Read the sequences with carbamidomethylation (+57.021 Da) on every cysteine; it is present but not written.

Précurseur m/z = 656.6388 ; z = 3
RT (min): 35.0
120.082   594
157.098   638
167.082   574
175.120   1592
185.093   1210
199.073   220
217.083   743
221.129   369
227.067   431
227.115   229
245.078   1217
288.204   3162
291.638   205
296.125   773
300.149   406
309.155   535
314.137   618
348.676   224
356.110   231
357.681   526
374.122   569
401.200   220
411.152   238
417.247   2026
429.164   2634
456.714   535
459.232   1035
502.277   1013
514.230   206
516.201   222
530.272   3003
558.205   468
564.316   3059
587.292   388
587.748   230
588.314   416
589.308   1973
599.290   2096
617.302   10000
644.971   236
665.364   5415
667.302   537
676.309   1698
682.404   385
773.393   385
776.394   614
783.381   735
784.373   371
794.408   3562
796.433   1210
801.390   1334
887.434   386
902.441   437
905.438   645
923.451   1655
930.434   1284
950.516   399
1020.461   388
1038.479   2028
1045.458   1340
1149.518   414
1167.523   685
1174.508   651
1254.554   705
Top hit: SRSQASPSEDEETFELR - secure
Modifications: none; Chemical formula: C80H126N24O34; Calculated mass: 1966.8868 Da; Matched intensity: 93%; Taxon: Homo sapiens; Measured neutral mass: 1966.895 Da; Stretches of unproven order: S1-Q4
Assignments: 617.302 b6, 665.364 y5, 794.408 y6, 288.204 y2, 564.316 y4, 530.272 b5, 429.164 int(PSED), 599.290 b6-H2O, 1038.479 y8, 417.247 y3, 589.308 a6, 676.309 y11^2, 923.451 y7, 175.120 y1, 1045.458 b10, 801.390 b8, 930.434 b9, 245.078 int(ED), 185.093 int(SP), 459.232 b4, 502.277 a5, 296.125 int(PSE-H2O), 217.083 int(SE), 783.381 b8-H2O, 1254.554 y10, 1167.523 y9, 1174.508 b11, 905.438 y7-H2O, 157.098 int(SP-CO), 314.137 int(PSE), 776.394 y6-H2O, 120.082 imm. F, 167.082 int(SP-H2O), 374.122 int(EDE), 667.302 y11-H2O^2, 309.155 b6^2, 456.714 b9-H2O^2, 357.681 b7^2, 558.205 int(PSEDE), 902.441 a9, 227.067 int(ED-H2O), 1149.518 y9-H2O, 300.149 b6-H2O^2, 1020.461 y8-H2O, 773.393 a8, 356.110 int(EDE-H2O), 227.115 b2-NH3, 348.676 b7-H2O^2, 199.073 int(SE-H2O), 401.200 b8^2, 514.230 b10-H2O^2

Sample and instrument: Species sampled: Homo sapiens. For digestion, trypsin was used. These are HCD spectra.